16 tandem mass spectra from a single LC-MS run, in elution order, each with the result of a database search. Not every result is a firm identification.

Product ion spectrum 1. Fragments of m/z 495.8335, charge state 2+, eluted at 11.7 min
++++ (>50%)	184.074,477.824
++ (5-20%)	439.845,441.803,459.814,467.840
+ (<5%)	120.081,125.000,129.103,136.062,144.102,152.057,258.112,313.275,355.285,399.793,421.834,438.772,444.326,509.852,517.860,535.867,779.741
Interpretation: unknown

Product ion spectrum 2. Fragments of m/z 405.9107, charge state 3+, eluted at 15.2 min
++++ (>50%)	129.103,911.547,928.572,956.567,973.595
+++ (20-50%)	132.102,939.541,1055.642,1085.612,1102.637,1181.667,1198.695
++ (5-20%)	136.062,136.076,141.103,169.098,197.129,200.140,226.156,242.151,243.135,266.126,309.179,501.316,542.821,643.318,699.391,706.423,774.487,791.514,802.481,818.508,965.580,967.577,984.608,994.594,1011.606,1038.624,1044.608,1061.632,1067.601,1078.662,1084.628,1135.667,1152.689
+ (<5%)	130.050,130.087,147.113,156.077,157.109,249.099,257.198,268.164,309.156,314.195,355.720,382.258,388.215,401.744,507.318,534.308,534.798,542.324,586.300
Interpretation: unidentified

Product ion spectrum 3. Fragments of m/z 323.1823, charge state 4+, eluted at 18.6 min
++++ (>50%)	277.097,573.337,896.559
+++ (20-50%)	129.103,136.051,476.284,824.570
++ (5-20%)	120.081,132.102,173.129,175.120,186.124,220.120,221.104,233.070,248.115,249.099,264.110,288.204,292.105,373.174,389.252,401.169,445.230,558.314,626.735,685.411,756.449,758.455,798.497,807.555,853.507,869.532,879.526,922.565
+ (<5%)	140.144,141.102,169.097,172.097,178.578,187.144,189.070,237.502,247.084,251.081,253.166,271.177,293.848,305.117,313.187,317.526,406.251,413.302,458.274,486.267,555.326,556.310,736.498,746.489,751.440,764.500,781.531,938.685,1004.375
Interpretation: not identified

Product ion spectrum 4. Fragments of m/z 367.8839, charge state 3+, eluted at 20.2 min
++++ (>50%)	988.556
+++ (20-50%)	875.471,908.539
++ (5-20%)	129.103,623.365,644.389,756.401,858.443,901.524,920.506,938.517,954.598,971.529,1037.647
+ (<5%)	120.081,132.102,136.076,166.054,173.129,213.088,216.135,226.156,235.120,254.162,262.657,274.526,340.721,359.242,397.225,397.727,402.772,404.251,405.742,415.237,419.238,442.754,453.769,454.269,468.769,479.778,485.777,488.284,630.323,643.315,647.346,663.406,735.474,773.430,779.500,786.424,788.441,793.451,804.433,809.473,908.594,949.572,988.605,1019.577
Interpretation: ISKERERAL [0.50]; else ISKERERAI [0.50]
Peak assignments (top candidate):
ion	m/z
y1	132.102
y3	359.242
y4	488.284
y5	644.389
y6	773.430
y7	901.524
y8	988.556
b8++	485.777
y6-NH3	756.401
y7-NH3++	442.754
y8-NH3	971.529
a2	173.129
internal-SK	216.135

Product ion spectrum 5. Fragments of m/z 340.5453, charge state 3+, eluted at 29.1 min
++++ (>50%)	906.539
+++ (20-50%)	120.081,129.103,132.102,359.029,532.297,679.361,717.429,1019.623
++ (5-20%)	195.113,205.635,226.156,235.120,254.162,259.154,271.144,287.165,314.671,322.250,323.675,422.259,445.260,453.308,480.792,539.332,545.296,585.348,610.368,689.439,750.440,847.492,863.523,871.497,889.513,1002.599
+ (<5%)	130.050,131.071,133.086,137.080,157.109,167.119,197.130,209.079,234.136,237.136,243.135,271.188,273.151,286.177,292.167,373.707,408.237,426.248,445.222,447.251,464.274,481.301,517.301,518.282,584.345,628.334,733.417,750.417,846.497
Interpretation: RPRAPRPGL [0.95]
Peak assignments:
ion	m/z
y1	132.102
y3	286.177
y5	539.332
y6	610.368
y8	863.523
b2	254.162
b3++	205.635
b4	481.301
y8-NH3	846.497
b2-NH3	237.136
b4-NH3	464.274
b6-NH3	717.429
b8-NH3	871.497
a4	453.308
prec	1019.623

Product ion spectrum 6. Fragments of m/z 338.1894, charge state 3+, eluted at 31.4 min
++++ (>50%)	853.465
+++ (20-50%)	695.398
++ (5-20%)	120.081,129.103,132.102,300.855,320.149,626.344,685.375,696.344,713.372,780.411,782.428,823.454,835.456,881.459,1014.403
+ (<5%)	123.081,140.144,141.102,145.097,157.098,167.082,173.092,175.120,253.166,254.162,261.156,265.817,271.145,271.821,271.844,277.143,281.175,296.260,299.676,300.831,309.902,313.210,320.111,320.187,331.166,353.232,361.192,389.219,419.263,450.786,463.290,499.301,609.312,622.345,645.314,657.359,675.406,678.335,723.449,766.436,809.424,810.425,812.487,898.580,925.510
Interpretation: SPRERSPAL [0.95]
Peak assignments:
ion	m/z
y1	132.102
b5	626.344
b6	713.372
b7	810.425
b8	881.459
b2-H2O	167.082
b5-NH3	609.312
b6-NH3	696.344
a2	157.098
a6	685.375
a7	782.428
a8	853.465

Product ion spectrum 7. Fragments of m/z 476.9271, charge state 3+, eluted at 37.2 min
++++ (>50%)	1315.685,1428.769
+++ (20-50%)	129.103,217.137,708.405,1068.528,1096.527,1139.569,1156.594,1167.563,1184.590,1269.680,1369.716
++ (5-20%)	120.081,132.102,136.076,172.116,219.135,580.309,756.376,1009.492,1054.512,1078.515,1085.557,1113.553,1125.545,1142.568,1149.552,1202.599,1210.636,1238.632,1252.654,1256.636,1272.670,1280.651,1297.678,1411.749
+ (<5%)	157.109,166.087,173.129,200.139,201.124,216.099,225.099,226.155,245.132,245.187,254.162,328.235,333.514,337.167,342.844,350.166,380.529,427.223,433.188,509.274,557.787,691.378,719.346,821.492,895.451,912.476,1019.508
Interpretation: RPRSGSDRNSAIL [0.99]
Peak assignments:
ion	m/z
y1	132.102
y2	245.187
y10	1019.508
y12	1272.670
b2	254.162
b7	756.376
b8	912.476
b10	1113.553
b11	1184.590
b12	1297.678
b8-NH3	895.451
b9-NH3	1009.492
b10-NH3	1096.527
b11-NH3	1167.563
b12-NH3	1280.651
a10	1085.557
a11	1156.594
a12	1269.680
prec	1428.769

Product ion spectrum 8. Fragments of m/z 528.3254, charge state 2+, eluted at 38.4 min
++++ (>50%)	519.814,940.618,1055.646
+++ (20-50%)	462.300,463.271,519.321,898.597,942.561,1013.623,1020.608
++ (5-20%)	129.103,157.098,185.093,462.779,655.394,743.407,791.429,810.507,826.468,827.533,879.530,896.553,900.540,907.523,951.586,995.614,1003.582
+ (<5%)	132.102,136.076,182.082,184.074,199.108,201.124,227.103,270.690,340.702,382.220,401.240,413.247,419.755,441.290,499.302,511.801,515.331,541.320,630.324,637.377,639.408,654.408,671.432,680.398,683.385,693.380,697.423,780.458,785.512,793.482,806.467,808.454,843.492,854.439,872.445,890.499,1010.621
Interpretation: DLRRRQVL [0.99]
Peak assignments:
ion	m/z
y1	132.102
y4	515.331
y5	671.432
y6	827.533
y7	940.618
b4	541.320
b5	697.423
b6++	413.247
b7++	462.779
y5-NH3	654.408
y6-NH3	810.507
y7-NH3++	462.300
b5-NH3	680.398
b5-NH3++	340.702
b6-NH3	808.454
b7-NH3	907.523
a2	201.124
prec-H2O++	519.321
prec-NH3++	519.814
prec	1055.646

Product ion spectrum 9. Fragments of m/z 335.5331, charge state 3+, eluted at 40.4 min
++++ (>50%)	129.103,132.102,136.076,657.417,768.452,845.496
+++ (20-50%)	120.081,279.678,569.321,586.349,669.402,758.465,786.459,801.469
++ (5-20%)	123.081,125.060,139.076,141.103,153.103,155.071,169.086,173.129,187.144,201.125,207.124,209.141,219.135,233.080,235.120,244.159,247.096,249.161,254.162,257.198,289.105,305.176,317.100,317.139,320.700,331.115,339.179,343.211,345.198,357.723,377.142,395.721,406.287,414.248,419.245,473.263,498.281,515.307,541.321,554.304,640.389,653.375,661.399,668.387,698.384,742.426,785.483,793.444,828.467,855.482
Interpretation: RTRTAVTSL [0.95]
Peak assignments:
ion	m/z
y1	132.102
y2	219.135
y4	419.245
b4	515.307
b5	586.349
b6++	343.211
b7	786.459
y2-H2O	201.125
b4-NH3	498.281
b5-NH3	569.321
b6-NH3	668.387
b7-H2O	768.452
b8-H2O	855.482
a7	758.465

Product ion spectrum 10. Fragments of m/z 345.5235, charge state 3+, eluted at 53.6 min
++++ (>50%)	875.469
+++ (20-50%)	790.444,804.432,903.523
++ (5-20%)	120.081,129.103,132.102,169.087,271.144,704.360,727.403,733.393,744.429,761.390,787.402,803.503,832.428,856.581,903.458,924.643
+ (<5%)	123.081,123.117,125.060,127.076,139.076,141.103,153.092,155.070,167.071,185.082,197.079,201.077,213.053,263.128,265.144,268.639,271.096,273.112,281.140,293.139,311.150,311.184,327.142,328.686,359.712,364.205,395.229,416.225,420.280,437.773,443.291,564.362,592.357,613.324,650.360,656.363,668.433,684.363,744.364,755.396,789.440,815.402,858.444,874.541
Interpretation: MPRYRGAAL [0.95]
Peak assignments:
ion	m/z
y1	132.102
y6	650.360
y8	903.523
b5	704.360
b6	761.390
b7	832.428
b8	903.458
y7-NH3	789.440
y7-NH3++	395.229
b6-NH3	744.364
b7-NH3	815.402
a6	733.393
a7	804.432
a8	875.469

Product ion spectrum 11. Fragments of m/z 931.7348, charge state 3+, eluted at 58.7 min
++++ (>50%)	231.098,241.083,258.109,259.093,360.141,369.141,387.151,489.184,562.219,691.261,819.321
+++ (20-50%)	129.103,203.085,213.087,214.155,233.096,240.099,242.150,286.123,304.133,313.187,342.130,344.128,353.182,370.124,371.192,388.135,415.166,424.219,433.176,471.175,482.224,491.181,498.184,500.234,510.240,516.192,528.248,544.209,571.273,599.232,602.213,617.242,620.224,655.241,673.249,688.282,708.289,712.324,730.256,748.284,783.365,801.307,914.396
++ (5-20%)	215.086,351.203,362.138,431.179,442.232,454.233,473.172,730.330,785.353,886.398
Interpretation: unassigned

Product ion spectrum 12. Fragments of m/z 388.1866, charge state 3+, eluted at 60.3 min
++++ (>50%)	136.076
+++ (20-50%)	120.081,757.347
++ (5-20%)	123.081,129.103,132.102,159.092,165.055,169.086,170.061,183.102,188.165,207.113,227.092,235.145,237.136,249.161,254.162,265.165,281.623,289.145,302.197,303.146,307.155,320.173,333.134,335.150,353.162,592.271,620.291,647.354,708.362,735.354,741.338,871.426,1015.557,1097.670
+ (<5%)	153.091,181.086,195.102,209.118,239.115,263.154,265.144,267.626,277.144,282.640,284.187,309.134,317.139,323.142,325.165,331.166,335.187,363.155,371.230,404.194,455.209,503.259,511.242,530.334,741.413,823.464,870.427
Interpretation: no confident match

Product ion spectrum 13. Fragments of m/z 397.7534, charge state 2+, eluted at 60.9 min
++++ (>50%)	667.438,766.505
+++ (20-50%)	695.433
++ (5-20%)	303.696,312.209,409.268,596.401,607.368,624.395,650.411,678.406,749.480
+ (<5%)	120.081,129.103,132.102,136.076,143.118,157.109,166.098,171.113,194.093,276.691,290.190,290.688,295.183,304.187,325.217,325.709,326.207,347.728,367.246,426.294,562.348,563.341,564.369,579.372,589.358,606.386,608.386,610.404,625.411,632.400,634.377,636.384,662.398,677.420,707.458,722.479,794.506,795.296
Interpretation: no reliable match

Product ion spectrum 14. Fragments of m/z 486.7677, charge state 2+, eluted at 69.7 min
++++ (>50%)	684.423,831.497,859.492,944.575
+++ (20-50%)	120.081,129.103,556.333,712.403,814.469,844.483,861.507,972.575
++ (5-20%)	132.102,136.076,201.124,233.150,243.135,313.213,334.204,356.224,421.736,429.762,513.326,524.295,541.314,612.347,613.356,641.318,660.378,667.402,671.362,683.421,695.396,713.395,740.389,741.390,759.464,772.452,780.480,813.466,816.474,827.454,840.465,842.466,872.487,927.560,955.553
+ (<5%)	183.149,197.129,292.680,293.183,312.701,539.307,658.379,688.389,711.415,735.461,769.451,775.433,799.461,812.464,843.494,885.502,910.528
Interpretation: unassigned

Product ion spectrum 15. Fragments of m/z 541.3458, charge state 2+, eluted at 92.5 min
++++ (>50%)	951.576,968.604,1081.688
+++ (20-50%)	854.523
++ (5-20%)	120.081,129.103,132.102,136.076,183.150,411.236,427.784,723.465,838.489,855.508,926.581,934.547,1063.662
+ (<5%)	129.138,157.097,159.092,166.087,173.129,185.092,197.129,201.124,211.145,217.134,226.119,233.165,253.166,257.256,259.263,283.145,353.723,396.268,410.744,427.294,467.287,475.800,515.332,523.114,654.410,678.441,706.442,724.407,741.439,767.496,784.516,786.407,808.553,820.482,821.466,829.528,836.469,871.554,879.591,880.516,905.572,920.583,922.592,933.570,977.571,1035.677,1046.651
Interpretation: LPSLRRLNL [0.90]
Peak assignments:
ion	m/z
y1	132.102
y4	515.332
y6	784.516
y7	871.554
y8	968.604
b2	211.145
b6	723.465
b8++	475.800
y5-NH3	654.410
y6-NH3	767.496
y7-NH3	854.523
y8-NH3	951.576
b6-NH3	706.442
b6-NH3++	353.723
b8-NH3	933.570
b8-NH3++	467.287
a2	183.150
prec	1081.688
internal-PS-CO	157.097
internal-SL-CO	173.129
internal-PS	185.092
internal-SL	201.124

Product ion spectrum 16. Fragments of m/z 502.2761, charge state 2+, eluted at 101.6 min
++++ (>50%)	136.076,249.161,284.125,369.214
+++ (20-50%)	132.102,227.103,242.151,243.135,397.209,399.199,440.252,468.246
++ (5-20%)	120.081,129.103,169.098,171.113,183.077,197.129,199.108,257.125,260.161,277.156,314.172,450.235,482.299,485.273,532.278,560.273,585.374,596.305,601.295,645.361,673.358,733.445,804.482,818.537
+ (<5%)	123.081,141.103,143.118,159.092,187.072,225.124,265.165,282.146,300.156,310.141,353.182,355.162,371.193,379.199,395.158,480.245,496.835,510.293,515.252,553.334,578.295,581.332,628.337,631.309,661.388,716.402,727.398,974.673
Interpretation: no confident match

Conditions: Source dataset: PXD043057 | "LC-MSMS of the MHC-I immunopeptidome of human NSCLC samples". Organism(s): Homo sapiens. The sample: material: lung tumor tissue; clinical group: non-small cell lung carcinoma; extract: MHC class I immunoprecipitation (W6/32), eluted peptides. Keep in mind that nobody digested this sample with a protease before measuring it. Acquired on orbitrap.